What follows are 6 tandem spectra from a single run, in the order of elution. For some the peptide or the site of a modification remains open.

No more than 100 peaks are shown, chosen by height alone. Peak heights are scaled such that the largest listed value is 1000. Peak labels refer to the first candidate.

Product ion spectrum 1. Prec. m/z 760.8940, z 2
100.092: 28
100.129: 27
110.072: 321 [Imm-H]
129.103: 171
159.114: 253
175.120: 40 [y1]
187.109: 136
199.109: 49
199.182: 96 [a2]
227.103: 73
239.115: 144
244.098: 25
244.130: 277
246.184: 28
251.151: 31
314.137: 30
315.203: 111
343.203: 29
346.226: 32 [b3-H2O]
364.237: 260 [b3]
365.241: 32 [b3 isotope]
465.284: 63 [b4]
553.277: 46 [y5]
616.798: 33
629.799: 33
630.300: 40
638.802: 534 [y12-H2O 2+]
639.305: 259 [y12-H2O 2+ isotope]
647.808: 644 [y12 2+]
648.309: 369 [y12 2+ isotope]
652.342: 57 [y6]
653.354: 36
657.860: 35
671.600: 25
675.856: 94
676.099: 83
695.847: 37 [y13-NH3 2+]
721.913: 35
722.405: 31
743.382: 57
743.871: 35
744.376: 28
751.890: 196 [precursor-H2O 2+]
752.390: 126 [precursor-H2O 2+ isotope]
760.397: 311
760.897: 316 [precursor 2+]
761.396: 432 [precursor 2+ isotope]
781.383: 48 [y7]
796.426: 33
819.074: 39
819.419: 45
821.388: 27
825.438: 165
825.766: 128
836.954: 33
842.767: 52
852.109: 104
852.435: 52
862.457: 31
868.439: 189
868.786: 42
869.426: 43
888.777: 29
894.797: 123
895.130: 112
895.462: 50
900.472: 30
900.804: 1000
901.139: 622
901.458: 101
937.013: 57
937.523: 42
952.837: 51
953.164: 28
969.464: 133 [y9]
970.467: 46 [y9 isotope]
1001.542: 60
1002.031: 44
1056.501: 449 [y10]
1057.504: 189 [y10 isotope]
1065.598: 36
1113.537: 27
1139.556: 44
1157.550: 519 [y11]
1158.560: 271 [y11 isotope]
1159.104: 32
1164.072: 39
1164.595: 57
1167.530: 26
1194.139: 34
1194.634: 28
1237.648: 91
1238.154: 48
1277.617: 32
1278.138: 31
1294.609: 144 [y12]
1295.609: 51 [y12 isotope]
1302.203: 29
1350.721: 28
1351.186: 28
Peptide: LIHTSTSEVYGSAR [almost certain, 99%]
Chemical formula: C65H105N19O23
Intensity explained: 48%

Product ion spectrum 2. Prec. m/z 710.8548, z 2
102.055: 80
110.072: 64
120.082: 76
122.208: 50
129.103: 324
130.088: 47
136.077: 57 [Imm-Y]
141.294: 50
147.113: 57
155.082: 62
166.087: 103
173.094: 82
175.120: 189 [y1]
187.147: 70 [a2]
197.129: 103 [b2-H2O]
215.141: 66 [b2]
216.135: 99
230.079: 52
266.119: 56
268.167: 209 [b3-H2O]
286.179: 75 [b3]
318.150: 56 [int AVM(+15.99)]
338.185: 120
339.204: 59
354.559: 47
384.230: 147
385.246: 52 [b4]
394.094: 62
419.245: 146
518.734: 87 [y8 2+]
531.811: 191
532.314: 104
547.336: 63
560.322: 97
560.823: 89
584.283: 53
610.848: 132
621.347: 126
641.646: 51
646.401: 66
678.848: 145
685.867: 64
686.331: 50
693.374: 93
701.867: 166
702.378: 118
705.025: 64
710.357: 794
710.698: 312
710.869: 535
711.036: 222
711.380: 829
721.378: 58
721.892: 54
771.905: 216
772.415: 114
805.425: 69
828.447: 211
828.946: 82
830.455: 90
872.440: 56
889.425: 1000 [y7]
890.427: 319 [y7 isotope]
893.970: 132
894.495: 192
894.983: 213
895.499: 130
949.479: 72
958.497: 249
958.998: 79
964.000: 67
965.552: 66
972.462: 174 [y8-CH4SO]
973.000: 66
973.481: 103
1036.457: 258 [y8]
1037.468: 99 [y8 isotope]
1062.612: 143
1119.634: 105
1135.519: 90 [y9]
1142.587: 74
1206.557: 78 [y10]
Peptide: ITAVM(+15.99)PYYGYAR [highly likely, 90%]
Chemical formula: C66H97N15O18S
Intensity explained: 25%
Probable second peptide in the scan: EATGPATFVKPFR/2 at m/z 710.89, with y3 419.245, y4 547.336, y9 1062.612, y10 1119.634

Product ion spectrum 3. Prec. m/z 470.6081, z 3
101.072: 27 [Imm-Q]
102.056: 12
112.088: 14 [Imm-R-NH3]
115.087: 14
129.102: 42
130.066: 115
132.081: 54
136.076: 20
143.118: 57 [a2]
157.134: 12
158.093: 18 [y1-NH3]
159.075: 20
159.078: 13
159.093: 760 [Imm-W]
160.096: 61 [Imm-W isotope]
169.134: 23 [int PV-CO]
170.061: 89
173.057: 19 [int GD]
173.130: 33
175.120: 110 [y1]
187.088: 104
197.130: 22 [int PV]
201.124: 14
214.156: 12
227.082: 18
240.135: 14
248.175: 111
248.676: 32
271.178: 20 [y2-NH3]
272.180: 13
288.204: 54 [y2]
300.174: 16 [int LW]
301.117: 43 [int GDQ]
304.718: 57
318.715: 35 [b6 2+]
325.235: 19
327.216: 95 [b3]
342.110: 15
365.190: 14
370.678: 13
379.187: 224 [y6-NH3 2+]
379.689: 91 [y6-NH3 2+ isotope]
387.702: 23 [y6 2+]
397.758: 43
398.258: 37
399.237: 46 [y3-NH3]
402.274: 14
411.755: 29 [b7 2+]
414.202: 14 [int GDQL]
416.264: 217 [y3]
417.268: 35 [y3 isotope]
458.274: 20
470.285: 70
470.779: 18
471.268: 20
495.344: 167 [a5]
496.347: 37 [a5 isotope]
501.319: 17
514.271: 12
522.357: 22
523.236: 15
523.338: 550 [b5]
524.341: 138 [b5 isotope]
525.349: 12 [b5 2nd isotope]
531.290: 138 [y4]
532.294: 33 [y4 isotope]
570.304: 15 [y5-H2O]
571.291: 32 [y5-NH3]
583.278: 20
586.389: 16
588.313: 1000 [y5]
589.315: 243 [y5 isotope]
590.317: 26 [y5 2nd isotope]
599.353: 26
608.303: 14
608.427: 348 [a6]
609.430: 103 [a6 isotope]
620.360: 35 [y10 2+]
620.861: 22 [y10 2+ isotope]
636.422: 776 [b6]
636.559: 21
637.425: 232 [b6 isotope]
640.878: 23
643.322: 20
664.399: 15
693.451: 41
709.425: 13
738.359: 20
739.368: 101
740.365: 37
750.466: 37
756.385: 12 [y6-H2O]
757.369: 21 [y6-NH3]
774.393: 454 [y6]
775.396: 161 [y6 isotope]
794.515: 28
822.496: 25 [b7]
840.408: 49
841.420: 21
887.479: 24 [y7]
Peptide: GIRPVLWGDQLR [almost certain, 99%]
Chemical formula: C64H104N20O16
Intensity explained: 80%

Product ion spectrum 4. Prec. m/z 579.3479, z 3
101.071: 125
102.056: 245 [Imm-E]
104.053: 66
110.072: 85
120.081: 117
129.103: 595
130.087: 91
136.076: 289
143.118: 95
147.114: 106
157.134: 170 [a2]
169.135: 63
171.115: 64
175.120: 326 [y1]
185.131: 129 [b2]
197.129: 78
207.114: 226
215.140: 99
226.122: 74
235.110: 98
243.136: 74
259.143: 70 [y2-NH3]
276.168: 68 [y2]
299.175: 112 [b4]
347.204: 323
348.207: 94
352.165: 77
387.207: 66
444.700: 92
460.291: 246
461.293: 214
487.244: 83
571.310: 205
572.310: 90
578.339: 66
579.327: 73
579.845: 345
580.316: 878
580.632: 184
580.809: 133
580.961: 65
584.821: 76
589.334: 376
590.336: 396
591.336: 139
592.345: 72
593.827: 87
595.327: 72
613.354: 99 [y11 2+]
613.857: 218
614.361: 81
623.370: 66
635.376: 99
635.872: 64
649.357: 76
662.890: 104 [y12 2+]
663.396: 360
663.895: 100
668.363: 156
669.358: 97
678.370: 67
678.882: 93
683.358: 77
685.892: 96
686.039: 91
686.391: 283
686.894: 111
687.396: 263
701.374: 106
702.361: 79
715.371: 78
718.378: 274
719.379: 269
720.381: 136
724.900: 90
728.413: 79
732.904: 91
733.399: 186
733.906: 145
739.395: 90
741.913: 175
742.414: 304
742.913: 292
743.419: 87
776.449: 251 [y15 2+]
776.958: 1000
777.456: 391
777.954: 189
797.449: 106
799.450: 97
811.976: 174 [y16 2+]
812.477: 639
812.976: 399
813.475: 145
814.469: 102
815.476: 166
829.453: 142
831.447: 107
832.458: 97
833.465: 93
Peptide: IAGGLVAIVENRPGITR [highly likely, 90%]
Chemical formula: C76H134N24O22
Intensity explained: 10%
Probable second peptide in the scan: RLDSLTKPQGSLGQLEEIATR/4 at m/z 578.82, with y3 347.204, y4 460.291, y5 589.334, b6 686.391, y6 718.378

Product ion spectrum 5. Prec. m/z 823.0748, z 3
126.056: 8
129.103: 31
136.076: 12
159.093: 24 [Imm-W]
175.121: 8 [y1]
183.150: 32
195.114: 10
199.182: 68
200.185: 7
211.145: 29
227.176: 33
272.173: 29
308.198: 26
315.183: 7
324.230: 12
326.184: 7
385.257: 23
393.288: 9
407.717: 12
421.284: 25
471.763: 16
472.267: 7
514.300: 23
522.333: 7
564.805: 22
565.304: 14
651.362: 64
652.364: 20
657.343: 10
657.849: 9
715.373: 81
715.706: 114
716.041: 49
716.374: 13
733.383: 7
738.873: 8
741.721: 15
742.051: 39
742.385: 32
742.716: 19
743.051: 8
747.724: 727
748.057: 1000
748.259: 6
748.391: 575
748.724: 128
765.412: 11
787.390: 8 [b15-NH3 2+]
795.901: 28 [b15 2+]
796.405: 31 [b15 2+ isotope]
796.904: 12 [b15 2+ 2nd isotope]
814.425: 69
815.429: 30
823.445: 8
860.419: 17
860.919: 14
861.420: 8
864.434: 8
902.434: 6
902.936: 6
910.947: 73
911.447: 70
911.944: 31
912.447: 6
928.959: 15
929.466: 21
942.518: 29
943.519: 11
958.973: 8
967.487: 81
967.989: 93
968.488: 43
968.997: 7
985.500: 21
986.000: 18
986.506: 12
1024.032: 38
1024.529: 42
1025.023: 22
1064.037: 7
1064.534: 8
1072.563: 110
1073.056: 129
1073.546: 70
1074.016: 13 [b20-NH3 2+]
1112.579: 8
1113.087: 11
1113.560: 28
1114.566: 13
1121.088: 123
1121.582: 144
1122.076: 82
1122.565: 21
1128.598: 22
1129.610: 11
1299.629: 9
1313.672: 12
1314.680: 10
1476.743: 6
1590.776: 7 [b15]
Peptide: AIAAAREAFDHGPWPNMQVTER [about even, 55%] / HGDTVSDLALQEYAYAPPFSSAK [less likely, 5%] / another sequence or form [about even, 40%]
The fragments do not clearly separate these candidates.
Probable second peptide in the scan: LLPPIITENYGQWKYHEIPR/3 at m/z 823.11, with b2 227.176, y2 272.173, b3 324.230, y3 385.257, b4 421.284, y4 514.300, y5 651.362, y6 814.425, y7 942.518, y8 1128.598, y10 1313.672, y11 1476.743

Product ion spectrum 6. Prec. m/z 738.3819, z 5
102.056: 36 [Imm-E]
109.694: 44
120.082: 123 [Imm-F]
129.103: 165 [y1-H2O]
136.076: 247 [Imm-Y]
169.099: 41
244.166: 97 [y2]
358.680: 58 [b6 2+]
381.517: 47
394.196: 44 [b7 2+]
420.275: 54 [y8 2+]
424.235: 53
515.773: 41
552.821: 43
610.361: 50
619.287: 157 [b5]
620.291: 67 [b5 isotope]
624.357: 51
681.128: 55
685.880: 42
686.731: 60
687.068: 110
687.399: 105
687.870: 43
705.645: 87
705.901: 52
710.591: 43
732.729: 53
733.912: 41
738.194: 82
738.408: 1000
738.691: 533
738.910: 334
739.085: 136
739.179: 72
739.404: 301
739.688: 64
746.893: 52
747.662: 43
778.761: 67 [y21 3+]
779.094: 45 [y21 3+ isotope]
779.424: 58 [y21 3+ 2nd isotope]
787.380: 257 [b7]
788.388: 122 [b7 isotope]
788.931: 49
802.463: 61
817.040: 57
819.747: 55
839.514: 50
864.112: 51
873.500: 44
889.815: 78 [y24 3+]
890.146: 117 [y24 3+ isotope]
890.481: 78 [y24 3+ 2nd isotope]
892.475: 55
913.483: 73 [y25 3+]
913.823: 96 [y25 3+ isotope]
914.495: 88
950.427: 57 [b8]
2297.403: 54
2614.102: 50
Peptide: RFEADPAYADFATMMVKTHLSLTHDPTLKGVPK [about even, 60%] / another sequence or form [about even, 40%]

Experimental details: Taxon: Acididesulfobacillus acetoxydans. Conditions of this sample: strain: DSM 29876; material: cells; medium: anoxic basal medium with glycerol and yeast extract; time: mid-exponential phase; treatment: sulfate as electron acceptor (20 mM sulfate). Protease used: trypsin. Instrument: Orbitrap Exploris 480 (fragmentation by HCD).